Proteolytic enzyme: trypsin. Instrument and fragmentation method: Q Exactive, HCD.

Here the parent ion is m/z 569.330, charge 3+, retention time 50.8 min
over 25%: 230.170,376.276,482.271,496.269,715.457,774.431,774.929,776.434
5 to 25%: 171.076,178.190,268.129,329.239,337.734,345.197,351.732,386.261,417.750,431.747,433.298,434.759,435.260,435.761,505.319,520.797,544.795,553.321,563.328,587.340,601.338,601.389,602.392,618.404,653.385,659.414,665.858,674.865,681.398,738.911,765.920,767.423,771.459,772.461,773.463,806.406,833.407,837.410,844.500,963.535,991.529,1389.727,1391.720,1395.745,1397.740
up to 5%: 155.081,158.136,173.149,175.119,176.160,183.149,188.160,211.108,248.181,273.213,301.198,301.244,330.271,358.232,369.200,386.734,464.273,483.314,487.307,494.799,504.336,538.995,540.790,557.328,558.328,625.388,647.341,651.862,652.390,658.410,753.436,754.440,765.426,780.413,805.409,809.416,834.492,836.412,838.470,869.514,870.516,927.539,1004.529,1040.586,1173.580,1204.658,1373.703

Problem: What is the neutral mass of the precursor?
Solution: Evaluating 3 × (m/z − 1.00728) gives 1704.968 Da.

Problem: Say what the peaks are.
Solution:
376.28	y1
505.32	y2
618.40	y3
715.46	y4
358.23	y4^2+
844.50	y5
1004.53	y6
681.40	y7^2+
345.20	b1
351.73	b2^2+
431.75	b3^2+
991.53	b4
496.27	b4^2+
544.80	b5^2+
601.34	b6^2+
665.86	b7^2+
487.31	y2-H2O
834.49	a3
963.54	a4
563.33	prec-H2O^3+
647.34	internal-K(tmt)C(cam)E
230.17	intact tag

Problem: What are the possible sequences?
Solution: (tmt)-DK(tmt)C(cam)EPLEK(tmt)
Confidence: 99%

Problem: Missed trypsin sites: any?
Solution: Missed after K2; count 1.

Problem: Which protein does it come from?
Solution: Alpha-1-acid glycoprotein 2 (ORM2, P19652), residues 181 to 188; number of other genes with the same peptide: 1.

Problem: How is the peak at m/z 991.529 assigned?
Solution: It is b4 at m/z 991.529: the first 4 residues (DKCE), charge 1+.

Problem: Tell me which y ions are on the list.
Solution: y1, y2, y3, y4, y5, y6 and y7.